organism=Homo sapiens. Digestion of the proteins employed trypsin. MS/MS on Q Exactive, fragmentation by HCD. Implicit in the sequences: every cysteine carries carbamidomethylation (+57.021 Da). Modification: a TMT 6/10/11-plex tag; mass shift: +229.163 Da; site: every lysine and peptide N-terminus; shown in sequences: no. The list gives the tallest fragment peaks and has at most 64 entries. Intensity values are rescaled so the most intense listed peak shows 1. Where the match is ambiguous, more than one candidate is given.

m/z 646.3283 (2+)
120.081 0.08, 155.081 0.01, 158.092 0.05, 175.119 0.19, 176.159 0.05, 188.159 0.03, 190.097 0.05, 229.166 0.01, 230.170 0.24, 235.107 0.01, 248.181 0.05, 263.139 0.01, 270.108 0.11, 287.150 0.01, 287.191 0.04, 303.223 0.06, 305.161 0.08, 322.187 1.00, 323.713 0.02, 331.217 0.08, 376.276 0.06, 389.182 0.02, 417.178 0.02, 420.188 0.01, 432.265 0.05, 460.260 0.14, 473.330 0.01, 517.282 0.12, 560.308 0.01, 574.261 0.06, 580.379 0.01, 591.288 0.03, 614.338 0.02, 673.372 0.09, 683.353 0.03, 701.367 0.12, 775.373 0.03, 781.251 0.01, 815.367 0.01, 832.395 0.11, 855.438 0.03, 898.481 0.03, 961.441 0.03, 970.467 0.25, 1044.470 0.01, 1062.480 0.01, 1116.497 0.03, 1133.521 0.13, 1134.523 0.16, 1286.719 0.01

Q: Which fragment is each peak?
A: 175.119 is y1 +R; 322.187 is y2 +F; 591.288 is y5 +PGD; 775.373 is y7 +PS; 832.395 is y8 +G; 961.441 is y9 +E; 331.217 is b1 +T; 460.260 is b2 +E; 517.282 is b3 +G; 614.338 is b4 +P; 701.367 is b5 +S; 855.438 is b7 +PG; 970.467 is b8 +D; 158.092 is y1-NH3; 305.161 is y2-NH3; 420.188 is y3-NH3; 574.261 is y5-NH3; 815.367 is y8-NH3; 683.353 is b5-H2O; 303.223 is a1; 432.265 is a2; 673.372 is a5; 155.081 is int GP; 270.108 is int PGD; 417.178 is int PGDF; 120.081 is F immonium; 230.170 is tag ion

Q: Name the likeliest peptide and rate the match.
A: TEGPSPGDFR - 99%

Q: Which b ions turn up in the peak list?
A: b1, b2, b3, b4, b5, b7 and b8.

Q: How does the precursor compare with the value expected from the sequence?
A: The theoretical m/z is 646.3276, which gives an error of +1.0 ppm.